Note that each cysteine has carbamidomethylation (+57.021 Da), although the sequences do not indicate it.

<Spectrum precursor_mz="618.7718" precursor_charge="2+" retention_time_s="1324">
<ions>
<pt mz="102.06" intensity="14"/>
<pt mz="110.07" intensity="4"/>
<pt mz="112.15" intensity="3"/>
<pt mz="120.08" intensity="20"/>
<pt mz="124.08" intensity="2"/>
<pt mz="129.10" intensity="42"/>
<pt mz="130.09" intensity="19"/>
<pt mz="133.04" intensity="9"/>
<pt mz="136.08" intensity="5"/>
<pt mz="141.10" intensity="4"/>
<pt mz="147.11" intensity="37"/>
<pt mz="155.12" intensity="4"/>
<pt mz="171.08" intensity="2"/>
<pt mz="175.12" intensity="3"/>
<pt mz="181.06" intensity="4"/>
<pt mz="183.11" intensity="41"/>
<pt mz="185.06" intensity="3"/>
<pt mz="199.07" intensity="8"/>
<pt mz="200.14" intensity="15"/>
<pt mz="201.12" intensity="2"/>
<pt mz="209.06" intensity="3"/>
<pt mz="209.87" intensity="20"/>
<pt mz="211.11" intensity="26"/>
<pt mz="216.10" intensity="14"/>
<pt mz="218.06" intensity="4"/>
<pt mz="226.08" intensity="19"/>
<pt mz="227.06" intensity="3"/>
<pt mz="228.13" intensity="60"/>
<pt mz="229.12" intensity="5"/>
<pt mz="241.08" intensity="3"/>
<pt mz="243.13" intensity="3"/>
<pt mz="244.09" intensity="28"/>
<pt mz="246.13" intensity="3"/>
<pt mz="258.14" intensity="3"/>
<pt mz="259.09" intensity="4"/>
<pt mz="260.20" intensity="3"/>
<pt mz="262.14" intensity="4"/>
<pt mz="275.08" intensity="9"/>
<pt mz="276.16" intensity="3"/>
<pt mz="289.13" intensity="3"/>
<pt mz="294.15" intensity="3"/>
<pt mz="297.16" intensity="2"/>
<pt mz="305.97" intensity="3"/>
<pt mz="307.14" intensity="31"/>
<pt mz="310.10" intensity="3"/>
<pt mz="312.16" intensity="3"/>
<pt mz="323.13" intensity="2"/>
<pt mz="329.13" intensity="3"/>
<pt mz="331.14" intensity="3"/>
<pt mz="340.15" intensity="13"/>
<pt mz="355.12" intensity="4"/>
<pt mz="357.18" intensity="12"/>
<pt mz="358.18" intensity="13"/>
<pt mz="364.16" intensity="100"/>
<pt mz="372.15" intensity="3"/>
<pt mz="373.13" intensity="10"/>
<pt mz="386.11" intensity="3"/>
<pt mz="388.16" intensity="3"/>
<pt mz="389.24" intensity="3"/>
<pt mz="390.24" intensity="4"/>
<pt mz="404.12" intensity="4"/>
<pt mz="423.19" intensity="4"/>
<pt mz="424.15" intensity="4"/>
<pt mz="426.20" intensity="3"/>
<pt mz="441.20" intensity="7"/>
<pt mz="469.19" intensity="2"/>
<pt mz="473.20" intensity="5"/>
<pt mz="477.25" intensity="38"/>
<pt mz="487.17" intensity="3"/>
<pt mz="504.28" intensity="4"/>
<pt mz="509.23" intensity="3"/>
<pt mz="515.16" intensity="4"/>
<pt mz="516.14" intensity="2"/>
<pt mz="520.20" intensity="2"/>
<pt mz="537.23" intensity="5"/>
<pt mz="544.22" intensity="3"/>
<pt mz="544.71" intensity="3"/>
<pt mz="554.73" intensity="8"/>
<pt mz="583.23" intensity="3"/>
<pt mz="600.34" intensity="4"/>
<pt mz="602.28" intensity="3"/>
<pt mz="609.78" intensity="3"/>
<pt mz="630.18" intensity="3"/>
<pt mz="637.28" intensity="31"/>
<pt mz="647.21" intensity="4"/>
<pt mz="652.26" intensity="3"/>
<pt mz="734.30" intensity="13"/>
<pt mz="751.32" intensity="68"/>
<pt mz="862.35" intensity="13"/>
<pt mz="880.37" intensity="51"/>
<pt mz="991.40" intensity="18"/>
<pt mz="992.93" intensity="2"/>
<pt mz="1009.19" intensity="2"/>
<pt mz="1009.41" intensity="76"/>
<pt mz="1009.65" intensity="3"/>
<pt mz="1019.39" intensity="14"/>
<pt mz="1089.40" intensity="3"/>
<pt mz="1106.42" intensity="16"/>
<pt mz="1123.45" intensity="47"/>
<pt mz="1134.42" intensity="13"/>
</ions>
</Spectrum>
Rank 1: INEENCIGCK, 0.99
Modified residues: only the fixed ones
Calculated mass: 1235.5275 Da
Intensity explained: 73%
Backbone bonds with an ion: 9 of 9
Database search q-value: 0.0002
Source protein: Oxidoreductase, Fe-S subunit (hydN1, Q180F7)
Protein's organism: Clostridioides difficile
Identified fragments: immonium E (102.06); y1-18 (129.10); y1-17 (130.09); immonium C(cam) (133.04); y1 (147.11); a2 (200.14); b2-17 (211.11); NE-28 internal (216.10); GC internal (218.06); NE-18 internal (226.08); b2 (228.13); EE-18 internal (241.08); NE internal (244.09); EE internal (259.09); NC internal (275.08); y2-18 (289.13); y2 (307.14); CIG internal (331.14); b3-17 (340.15); NEE-18 internal (355.12); b3 (357.18); y3 (364.16); NEE internal (373.13); ENC-18 internal (386.11); ENC internal (404.12); b4-17 (469.19); y4 (477.25); y5 (637.28); y6-17 (734.30); y6 (751.32); y7-18 (862.35); y7 (880.37); y8-18 (991.40); y8 (1009.41); y9-17 (1106.42); y9 (1123.45)

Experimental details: The sample originates from Clostridioides difficile 630. Digestion protease: trypsin. Run on Q Exactive HF, fragmented with HCD.